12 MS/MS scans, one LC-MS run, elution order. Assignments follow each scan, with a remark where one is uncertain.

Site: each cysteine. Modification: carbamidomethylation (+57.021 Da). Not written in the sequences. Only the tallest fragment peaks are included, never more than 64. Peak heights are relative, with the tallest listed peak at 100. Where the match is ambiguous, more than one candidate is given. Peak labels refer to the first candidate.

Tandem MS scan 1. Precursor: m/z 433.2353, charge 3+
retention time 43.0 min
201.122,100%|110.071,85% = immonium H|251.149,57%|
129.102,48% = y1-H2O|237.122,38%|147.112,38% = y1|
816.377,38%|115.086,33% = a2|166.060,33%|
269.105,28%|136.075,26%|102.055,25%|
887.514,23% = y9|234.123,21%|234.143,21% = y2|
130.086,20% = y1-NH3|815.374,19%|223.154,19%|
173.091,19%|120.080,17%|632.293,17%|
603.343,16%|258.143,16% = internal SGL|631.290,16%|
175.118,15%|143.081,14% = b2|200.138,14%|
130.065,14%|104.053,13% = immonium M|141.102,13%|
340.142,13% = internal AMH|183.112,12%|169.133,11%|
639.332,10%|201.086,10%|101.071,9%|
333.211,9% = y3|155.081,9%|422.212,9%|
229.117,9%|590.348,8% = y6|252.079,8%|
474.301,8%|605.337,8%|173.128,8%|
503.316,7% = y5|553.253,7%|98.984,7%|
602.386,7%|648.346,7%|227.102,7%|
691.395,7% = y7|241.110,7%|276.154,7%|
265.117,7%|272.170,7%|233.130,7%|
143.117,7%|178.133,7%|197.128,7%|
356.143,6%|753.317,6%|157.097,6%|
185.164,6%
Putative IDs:
#1 AAMHPVTSGLVSK	99%

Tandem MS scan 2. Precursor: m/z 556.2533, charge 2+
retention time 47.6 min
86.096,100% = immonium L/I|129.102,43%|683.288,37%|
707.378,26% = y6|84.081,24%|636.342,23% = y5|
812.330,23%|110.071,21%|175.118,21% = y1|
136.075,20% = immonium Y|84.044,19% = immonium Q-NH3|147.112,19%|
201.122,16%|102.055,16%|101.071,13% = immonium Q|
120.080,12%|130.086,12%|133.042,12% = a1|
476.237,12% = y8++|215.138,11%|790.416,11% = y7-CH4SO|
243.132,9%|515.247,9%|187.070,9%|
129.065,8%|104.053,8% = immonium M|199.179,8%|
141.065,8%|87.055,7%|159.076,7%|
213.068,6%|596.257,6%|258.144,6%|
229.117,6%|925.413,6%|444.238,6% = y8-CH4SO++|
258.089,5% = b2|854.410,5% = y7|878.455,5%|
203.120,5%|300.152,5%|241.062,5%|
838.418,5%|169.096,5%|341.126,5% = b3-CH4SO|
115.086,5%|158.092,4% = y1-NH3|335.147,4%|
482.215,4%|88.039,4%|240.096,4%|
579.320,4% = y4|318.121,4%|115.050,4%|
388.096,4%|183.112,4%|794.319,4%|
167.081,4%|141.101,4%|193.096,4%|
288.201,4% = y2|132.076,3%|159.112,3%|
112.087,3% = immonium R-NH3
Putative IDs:
#1 CPM(ox)AGYQIR	99%

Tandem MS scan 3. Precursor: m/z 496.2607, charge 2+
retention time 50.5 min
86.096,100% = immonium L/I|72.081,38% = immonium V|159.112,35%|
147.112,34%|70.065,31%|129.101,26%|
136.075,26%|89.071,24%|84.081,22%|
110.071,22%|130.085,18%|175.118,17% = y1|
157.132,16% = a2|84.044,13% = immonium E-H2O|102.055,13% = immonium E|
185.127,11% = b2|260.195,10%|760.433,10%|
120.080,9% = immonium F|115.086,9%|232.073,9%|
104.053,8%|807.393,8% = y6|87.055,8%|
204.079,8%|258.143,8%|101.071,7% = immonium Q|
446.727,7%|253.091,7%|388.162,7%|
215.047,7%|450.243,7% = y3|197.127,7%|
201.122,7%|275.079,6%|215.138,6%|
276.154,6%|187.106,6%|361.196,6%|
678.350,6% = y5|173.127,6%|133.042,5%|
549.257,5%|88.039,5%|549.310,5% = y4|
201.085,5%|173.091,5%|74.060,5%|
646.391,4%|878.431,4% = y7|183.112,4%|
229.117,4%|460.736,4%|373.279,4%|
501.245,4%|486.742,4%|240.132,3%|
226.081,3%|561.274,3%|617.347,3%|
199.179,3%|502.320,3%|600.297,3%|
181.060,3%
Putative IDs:
#1 LAEEVFQR	90%
#2 ACNCLLLK	5%
The evidence is split between these peptides.

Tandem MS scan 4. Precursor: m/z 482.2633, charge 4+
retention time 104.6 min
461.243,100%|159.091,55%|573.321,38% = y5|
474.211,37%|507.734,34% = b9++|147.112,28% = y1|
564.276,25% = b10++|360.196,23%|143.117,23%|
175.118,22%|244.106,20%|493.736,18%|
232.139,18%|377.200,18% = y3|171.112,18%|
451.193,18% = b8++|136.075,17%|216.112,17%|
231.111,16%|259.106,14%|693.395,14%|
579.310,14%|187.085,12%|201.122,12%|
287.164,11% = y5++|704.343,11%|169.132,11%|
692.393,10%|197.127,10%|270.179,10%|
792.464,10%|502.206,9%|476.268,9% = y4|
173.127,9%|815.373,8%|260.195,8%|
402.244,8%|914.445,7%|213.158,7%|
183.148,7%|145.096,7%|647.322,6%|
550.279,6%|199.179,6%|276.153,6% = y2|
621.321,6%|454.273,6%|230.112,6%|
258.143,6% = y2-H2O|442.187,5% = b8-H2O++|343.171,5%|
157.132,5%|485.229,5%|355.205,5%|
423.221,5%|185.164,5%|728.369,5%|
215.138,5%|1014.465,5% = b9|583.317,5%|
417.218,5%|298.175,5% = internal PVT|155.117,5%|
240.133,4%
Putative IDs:
#1 CKTESHTGLLLLPVTEK	99%
Likely co-fragmented peptide: GLVLGVFEK/2 at m/z 481.29, with b2 171.112, b3 270.179, y3 423.221, y5 579.310, y6 692.393

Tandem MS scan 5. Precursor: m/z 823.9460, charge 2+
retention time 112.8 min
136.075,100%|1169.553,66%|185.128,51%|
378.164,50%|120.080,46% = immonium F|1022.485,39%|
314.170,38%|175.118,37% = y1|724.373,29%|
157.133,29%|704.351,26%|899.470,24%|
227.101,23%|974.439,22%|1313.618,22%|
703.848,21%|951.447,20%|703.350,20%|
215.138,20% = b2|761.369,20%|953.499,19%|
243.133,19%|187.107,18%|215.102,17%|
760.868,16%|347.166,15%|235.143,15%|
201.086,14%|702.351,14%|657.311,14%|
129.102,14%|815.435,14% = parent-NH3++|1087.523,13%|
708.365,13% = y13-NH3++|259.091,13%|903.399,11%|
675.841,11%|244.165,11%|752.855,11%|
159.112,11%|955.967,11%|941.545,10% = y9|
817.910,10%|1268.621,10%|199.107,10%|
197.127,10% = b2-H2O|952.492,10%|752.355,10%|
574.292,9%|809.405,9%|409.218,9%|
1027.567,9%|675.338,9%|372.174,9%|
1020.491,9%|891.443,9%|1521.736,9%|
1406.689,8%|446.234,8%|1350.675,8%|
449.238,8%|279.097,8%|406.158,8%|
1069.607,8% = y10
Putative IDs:
#1 LTDFTQAQVLQGLGR	70%

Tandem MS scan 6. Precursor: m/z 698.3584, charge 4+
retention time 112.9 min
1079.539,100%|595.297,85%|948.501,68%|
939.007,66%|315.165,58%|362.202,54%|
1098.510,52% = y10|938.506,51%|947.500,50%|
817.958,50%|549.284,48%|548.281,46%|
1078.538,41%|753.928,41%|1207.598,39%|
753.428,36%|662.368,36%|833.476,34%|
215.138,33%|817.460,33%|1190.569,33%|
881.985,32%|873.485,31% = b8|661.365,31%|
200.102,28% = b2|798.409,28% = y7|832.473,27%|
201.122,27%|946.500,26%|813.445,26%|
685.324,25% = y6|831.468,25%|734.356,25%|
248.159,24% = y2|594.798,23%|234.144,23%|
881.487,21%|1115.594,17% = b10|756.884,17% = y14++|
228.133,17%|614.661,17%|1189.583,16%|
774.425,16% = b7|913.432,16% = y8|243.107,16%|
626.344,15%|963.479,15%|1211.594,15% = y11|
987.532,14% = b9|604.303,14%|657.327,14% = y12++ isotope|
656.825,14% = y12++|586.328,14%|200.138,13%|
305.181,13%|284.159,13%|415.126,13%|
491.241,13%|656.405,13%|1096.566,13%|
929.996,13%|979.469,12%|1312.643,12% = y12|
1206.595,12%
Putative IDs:
#1 AQLNHPLVNQYSLTLGQDLGQHDTK	99%

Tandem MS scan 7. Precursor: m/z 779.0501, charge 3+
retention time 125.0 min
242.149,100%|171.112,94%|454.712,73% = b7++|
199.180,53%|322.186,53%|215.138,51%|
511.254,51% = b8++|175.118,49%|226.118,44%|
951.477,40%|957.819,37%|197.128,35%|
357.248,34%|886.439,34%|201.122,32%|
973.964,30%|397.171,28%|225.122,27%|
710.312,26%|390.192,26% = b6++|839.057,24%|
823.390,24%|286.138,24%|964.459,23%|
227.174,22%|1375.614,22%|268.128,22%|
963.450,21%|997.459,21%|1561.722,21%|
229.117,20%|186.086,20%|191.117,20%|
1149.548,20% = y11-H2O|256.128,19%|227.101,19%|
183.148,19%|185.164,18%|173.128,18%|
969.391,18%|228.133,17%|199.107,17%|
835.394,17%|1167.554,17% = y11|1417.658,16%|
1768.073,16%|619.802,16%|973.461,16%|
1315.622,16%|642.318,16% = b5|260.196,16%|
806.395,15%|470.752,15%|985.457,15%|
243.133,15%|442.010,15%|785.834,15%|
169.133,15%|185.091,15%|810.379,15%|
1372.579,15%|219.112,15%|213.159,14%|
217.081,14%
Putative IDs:
#1 NERLEHELFSASNTGINFEK	80%
#2 GIAFPTSVSVNNCVCHFSPLK picked at isotope +1	10%
The evidence is split between these peptides.

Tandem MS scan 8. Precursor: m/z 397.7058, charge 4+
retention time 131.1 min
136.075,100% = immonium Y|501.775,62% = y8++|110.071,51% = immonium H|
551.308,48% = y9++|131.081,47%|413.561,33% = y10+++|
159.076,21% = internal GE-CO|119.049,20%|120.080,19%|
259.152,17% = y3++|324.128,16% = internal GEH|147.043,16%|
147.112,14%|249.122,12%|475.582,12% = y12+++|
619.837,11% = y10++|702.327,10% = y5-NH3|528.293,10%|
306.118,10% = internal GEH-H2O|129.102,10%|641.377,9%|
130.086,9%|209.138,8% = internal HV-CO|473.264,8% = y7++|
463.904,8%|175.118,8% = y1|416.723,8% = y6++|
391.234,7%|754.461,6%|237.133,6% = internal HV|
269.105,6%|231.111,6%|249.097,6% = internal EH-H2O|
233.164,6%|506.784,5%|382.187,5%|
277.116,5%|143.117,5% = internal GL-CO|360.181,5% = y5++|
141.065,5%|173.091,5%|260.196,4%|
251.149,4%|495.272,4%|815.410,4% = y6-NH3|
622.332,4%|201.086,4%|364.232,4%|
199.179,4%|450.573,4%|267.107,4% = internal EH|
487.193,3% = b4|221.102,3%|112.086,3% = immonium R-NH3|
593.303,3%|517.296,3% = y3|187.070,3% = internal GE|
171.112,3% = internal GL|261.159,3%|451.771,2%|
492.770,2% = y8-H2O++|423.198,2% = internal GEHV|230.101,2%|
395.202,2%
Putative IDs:
#1 YGEHVGLLSDRWR	99%

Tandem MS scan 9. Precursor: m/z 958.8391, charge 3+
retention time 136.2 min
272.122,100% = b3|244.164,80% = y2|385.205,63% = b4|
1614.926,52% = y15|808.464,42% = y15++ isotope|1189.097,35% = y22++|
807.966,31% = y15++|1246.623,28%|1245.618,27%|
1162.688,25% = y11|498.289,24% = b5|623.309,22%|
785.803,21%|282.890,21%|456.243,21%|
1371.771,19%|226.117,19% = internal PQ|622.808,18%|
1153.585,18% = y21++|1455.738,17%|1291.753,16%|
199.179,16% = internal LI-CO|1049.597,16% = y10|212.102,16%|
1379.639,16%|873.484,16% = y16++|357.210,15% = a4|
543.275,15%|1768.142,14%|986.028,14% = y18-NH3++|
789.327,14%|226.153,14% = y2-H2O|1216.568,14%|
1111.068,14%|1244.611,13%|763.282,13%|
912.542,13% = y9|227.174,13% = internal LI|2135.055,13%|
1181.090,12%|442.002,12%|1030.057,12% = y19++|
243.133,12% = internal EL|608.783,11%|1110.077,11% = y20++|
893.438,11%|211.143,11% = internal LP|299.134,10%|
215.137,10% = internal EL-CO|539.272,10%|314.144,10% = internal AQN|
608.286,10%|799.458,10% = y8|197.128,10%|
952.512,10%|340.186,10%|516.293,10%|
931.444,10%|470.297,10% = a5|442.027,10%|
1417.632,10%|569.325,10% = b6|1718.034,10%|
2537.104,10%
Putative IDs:
#1 AAELIASCAQNMPQVQLHLLSNGALPK	99%

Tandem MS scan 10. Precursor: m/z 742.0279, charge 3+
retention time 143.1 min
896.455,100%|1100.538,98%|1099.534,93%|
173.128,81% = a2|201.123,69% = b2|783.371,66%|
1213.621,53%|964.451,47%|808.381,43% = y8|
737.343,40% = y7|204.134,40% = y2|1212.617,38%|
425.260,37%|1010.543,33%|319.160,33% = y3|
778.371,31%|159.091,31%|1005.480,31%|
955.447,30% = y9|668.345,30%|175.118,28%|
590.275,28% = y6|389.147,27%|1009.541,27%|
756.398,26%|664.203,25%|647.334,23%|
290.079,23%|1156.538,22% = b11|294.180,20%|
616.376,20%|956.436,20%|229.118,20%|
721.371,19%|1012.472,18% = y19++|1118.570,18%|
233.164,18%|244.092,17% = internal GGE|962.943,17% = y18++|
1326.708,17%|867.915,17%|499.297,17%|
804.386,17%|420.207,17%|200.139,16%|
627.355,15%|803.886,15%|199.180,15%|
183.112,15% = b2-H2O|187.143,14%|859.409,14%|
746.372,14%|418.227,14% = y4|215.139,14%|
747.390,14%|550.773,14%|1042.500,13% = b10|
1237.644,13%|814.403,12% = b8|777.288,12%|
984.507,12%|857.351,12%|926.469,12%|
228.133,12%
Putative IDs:
#1 SLVGGERDPMNLFAFGDVDGK	99%

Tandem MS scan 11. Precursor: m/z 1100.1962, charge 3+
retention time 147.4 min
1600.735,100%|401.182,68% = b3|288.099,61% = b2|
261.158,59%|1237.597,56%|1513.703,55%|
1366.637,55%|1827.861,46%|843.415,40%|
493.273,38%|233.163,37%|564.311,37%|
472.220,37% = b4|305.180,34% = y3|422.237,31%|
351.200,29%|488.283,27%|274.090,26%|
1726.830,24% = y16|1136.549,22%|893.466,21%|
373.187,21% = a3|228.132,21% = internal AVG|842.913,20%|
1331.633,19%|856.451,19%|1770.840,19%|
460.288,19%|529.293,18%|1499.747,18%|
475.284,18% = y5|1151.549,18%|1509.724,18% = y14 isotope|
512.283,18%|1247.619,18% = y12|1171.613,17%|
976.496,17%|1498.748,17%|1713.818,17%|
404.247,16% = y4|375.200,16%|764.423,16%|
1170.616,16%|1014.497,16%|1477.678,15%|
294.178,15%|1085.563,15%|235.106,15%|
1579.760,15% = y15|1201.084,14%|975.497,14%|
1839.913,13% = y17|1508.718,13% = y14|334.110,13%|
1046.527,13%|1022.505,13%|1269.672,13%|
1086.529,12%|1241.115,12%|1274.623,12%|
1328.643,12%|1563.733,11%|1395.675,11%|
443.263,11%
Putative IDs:
#1 (ac)-MNLASQSGDAGGSQLLFANFNQDNTSLAVGTK	90%
Likely co-fragmented peptide: LFIGGLSFETNEESLAAAFGK/2 at m/z 1101.06, with b2 261.158, y3 351.200, y4 422.237, b5 488.283, y5 493.273, y6 564.311, y8 764.423, y9 893.466, y10 1022.505, y11 1136.549, y12 1237.597, y13 1366.637, y14 1513.703, y15 1600.735, y16 1713.818, y17 1770.840, y18 1827.861

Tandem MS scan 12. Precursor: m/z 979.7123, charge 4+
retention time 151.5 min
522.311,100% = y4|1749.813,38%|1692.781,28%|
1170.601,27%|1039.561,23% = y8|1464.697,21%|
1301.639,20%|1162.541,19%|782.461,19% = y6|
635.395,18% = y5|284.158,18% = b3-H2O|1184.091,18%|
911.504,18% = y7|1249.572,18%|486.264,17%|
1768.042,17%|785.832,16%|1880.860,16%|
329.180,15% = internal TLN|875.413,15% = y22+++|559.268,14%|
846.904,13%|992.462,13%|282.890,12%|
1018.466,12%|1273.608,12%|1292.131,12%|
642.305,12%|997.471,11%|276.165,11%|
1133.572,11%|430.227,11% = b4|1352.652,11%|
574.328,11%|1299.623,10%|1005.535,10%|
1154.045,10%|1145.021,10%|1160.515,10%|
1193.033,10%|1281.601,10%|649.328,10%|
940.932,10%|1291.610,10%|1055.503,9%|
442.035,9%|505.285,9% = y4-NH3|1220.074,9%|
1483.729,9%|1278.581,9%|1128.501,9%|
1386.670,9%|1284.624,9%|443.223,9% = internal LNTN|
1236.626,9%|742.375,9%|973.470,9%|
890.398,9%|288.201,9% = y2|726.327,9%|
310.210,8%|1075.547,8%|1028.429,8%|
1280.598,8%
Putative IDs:
#1 STLQNTTTEGMQTTLNTNLMGPMYM(ox)TQEFLPHLR	15%
#2 STLQNTTTEGMQTTLNTNLMGPM(ox)YMTQEFLPHLR	15%
#3 STLQNTTTEGMQTTLNTNLM(ox)GPMYMTQEFLPHLR	15%
#4 STLQNTTTEGM(ox)QTTLNTNLMGPMYMTQEFLPHLR	10%
Same sequence; the site is what is uncertain.

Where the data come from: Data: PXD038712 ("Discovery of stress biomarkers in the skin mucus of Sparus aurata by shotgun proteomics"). The sample derives from Sparus aurata. Conditions of this sample: material: skin mucus; treatment: hypoxia. Digestion of the proteins employed trypsin. Instrument: Q Exactive.